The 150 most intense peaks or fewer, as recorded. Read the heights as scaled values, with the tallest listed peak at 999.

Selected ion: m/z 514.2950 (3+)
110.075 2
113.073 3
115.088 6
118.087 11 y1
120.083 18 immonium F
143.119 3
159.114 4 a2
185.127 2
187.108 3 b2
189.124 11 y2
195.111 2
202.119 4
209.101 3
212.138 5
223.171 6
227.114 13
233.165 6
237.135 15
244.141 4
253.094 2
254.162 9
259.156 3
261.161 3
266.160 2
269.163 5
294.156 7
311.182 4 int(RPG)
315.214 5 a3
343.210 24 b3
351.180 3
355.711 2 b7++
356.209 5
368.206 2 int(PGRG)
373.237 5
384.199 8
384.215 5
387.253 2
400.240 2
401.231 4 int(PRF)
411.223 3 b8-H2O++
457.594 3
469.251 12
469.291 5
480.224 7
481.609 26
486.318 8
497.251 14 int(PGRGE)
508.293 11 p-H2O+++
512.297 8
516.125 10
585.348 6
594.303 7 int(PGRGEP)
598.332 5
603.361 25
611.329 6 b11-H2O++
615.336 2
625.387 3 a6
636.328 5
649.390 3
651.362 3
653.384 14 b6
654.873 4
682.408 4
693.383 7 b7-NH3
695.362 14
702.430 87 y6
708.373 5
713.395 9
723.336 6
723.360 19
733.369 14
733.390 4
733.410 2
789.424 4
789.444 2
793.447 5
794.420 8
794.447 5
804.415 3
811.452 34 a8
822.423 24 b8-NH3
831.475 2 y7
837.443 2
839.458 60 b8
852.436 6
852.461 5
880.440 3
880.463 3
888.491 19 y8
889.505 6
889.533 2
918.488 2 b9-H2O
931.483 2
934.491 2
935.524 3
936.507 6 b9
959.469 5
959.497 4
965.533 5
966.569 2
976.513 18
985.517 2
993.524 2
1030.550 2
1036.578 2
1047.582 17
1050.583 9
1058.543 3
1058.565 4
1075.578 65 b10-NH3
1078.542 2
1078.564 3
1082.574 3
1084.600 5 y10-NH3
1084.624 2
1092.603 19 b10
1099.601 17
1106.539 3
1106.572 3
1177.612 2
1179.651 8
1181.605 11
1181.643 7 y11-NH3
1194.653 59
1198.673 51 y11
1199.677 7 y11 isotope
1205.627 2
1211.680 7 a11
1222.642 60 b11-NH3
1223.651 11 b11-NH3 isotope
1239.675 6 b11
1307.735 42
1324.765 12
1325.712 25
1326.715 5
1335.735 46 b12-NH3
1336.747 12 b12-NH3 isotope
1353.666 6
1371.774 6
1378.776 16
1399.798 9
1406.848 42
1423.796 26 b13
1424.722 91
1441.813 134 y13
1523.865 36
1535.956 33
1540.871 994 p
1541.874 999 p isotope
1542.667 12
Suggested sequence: VSRPGRGEPRFIAV, 0.99
Mods: none | Formula: C68H113N23O18 | Precursor mass error: -0.1 ppm | Matched intensity: 75% | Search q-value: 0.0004 | Organism: Homo sapiens

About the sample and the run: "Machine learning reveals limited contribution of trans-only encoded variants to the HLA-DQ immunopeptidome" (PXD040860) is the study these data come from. The analysed material came from Homo sapiens. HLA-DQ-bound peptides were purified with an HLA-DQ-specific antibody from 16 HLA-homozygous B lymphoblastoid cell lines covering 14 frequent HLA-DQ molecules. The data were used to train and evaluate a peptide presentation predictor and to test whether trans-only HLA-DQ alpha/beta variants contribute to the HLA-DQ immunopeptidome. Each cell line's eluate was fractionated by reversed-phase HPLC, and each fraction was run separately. Sample details: run type: fraction series; strain: IHW09090; material: HLA-homozygous B lymphoblastoid cells; medium: RPMI with 15% fetal bovine serum and sodium pyruvate; extract: HLA-DQ-bound peptides (SPVL3 antibody affinity eluate); fraction: RP-HPLC fraction 20. Protease: none. Measurements were performed with TripleTOF 5600 as the instrument.